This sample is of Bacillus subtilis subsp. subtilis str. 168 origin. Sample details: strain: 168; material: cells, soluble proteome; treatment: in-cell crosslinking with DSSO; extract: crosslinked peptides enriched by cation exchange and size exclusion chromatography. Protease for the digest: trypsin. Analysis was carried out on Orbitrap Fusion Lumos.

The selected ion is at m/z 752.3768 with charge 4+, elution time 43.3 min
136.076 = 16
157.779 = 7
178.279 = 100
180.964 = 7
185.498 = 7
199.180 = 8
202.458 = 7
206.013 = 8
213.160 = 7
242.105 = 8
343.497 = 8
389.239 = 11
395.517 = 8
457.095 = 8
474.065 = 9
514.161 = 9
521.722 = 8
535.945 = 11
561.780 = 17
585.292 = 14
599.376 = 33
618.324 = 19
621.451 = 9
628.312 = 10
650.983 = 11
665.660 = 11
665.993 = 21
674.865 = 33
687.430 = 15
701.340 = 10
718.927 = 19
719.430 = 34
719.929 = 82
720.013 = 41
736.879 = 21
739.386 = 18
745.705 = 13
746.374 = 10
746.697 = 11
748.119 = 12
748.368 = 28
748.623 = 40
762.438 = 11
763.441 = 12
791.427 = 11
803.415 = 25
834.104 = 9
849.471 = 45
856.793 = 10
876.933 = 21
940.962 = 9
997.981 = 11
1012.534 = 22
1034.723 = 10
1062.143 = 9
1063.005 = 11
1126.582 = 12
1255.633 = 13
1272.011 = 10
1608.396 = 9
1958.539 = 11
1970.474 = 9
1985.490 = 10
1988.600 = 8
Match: LIHSSSRPDELIEQM(+15.99)QNYSYPILEK
Conf.: 99%
Modified residues: oxidation on M15; Precursor error: -0.8 ppm; Intensity explained: 45%; Bonds covered: 12 of 24; From protein: LOG family protein YvdD (yvdD, O06986); Protein's organism: Bacillus subtilis; Neutral mass: 3005.478 Da; Residues whose order the peaks leave open: L1-E10, P21-I22, L23-K25
Interpreted peaks: Y immonium at 136.076; a2 at 199.180; y3 at 389.239; b14(3+) at 535.945; b10(2+) at 561.780; y5 at 599.376; b11(2+) at 618.324; b17(3+) at 665.660; b17(3+) isotope at 665.993; b12(2+) at 674.865; y11(2+) at 701.340; b18(3+) at 720.013; b13(2+) at 739.386; parent-NH3(4+) at 748.119; parent-NH3(4+) isotope at 748.368; parent-NH3(4+) 2nd isotope at 748.623; y6 at 762.438; b14(2+) at 803.415; y7 at 849.471; b15(2+) at 876.933; b16(2+) at 940.962; b17(2+) at 997.981; y8 at 1012.534; y9 at 1126.582